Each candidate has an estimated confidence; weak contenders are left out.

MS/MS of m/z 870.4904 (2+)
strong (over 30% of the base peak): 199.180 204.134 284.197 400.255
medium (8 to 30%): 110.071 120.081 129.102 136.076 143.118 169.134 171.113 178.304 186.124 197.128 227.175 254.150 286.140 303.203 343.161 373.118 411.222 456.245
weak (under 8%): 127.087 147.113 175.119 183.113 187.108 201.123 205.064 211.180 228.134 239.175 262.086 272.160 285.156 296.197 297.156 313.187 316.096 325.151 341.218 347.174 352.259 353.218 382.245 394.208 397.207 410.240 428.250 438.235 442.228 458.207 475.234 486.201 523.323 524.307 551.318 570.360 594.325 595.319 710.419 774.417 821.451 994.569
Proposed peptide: ILGLGDLGVQGM[+15.9949]GIPVGK [very likely]
Mods: oxidation on M12
Elemental formula: C77H134N20O23S
Calculated monoisotopic mass: 1738.9651 Da
Bond coverage: 8 of 17
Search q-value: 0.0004
Protein's organism: Scylla paramamosain
Peak labels: 147.11 (y1) | 204.13 (y2) | 303.20 (y3) | 400.26 (y4) | 570.36 (y6) | 774.42 (y8) | 227.18 (b2) | 284.20 (b3) | 129.10 (y1-H2O) | 186.12 (y2-H2O) | 187.11 (y2-NH3) | 382.25 (y4-H2O) | 710.42 (y8-CH4SO) | 994.57 (y11-CH4SO) | 551.32 (b6-H2O) | 199.18 (a2) | 143.12 (int(LG-CO)) | 169.13 (int(PV-CO)) | 171.11 (int(LG)) | 197.13 (int(PV)) | 205.06 (int(GM[+15.9949])) | 228.13 (int(VQ)) | 254.15 (int(PVG)) | 262.09 (int(GM[+15.9949]G)) | 285.16 (int(GVQ)) | 286.14 (int(LGD)) | 341.22 (int(LGLG)) | 343.16 (int(GLGD))

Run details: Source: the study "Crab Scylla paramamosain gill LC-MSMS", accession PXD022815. Taxonomy: Scylla paramamosain. Digestion of the proteins employed trypsin. MS instrument: Orbitrap Fusion Lumos | fragmentation: HCD.